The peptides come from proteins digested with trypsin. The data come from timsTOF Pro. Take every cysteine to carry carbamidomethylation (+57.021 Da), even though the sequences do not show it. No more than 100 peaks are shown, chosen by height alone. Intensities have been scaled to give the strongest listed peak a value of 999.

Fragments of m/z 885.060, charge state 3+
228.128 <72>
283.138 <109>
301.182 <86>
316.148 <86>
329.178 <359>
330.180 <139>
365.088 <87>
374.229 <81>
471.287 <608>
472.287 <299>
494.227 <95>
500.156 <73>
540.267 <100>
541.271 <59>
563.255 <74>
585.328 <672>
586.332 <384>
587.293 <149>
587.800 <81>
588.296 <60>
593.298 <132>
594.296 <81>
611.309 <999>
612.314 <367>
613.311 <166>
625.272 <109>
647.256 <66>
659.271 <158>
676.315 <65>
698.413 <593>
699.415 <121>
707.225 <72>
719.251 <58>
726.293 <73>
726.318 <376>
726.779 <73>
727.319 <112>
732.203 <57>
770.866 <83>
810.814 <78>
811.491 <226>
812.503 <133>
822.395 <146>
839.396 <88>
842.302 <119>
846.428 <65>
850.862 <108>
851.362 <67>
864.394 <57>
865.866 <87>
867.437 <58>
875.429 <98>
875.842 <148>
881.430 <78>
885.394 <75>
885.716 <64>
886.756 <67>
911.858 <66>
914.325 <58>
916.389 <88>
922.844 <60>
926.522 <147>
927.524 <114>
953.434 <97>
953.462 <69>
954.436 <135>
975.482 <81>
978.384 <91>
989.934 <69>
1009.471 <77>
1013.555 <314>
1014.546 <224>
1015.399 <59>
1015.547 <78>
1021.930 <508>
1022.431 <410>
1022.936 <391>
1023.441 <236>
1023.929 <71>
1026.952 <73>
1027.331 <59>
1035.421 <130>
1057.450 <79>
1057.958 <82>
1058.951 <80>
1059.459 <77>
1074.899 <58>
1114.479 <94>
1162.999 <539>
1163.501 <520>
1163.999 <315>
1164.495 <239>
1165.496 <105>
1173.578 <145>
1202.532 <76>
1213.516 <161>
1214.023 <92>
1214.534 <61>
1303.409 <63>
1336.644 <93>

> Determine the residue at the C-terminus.
K, that is, lysine.

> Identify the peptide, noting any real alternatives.
- NLTPNAPNMCGM[Oxidation]YCSDLLNPNLK: strong

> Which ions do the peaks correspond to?
374.229 -> y3+; 471.287 -> y4+; 585.328 -> y5+; 698.413 -> y6+; 811.491 -> y7+; 926.522 -> y8+; 1013.555 -> y9+; 1173.578 -> y10+; 587.293 -> y10++; 1336.644 -> y11+; 770.866 -> y13++; 850.862 -> y14++; 916.389 -> y15++; 1021.930 -> y17++; 1057.450 -> y18++; 1114.479 -> y19++; 1162.999 -> y20++; 1213.516 -> y21++; 228.128 -> b2+; 329.178 -> b3+; 540.267 -> b5+; 611.309 -> b6+; 822.395 -> b8+; 953.434 -> b9+; 989.934 -> y17-CH4SO++; 593.298 -> b6-H2O+; 301.182 -> a3+; 283.138 -> int(PNA); 316.148 -> int(SDL); 365.088 -> int(CGM[Oxidation]); 494.227 -> int(PNAPN); 625.272 -> int(PNAPNM); 707.225 -> int(PNMCGM[Oxidation]); 330.180 -> b3+ iso1; 472.287 -> y4+ iso1; 541.271 -> b5+ iso1; 586.332 -> y5+ iso1; 587.800 -> y10++ iso1; 594.296 -> b6-H2O+ iso1; 612.314 -> b6+ iso1; 699.415 -> y6+ iso1; 851.362 -> y14++ iso1; 927.524 -> y8+ iso1; 1022.431 -> y17++ iso1; 1022.936 -> y17++ iso2; 1023.441 -> y17++ iso3; 1057.958 -> y18++ iso1; 1163.501 -> y20++ iso1; 1163.999 -> y20++ iso2; 1164.495 -> y20++ iso3; 1214.023 -> y21++ iso1; 1214.534 -> y21++ iso2

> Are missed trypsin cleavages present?
None were missed.